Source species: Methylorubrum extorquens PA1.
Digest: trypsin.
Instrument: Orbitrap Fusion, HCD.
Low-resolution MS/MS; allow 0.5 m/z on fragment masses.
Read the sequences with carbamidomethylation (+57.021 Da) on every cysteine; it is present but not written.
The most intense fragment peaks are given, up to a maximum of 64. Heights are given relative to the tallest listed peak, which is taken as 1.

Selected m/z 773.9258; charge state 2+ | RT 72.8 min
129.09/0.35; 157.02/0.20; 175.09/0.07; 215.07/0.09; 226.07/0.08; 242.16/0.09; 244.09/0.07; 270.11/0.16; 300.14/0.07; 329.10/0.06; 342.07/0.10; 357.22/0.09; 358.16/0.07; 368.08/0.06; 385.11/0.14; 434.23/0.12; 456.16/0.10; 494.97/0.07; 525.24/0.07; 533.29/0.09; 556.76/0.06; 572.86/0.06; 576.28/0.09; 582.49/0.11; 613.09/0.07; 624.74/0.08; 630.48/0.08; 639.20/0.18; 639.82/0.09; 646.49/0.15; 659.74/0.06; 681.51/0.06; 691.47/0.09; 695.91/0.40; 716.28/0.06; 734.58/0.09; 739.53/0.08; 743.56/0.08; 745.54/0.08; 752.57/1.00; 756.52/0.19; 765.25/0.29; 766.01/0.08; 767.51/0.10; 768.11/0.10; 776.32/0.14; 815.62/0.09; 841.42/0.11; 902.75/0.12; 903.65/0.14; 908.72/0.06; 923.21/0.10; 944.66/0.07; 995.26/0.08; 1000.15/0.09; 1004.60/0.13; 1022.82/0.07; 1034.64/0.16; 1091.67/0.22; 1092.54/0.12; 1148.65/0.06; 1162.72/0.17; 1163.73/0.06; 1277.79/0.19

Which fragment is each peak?
175.09 y1, 434.23 y4, 533.29 y5, 646.49 y6, 903.65 y8, 1004.60 y9, 1091.67 y10, 1162.72 y11, 1277.79 y12, 695.91 y13 2+, 157.02 b1, 270.11 b2, 385.11 b3, 456.16 b4, 329.10 y3-H2O, 572.86 y11-H2O 2+, 630.48 y12-H2O 2+, 525.24 b5-H2O, 129.09 a1, 242.16 a2, 357.22 a3, 765.25 parent-H2O 2+, 1092.54 y10 isotope, 1163.73 y11 isotope

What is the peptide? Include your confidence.
* (carb)-ILDASTKEIVSTAR | 85%
* something unlisted | 15%

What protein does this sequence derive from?
Small ribosomal subunit protein uS10 (rpsJ, A9W4Q0), residues 17 to 30.

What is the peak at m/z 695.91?
The peak at m/z 695.91 is the ion y13 2+, which here means the last 13 residues (LDASTKEIVSTAR), charge 2+.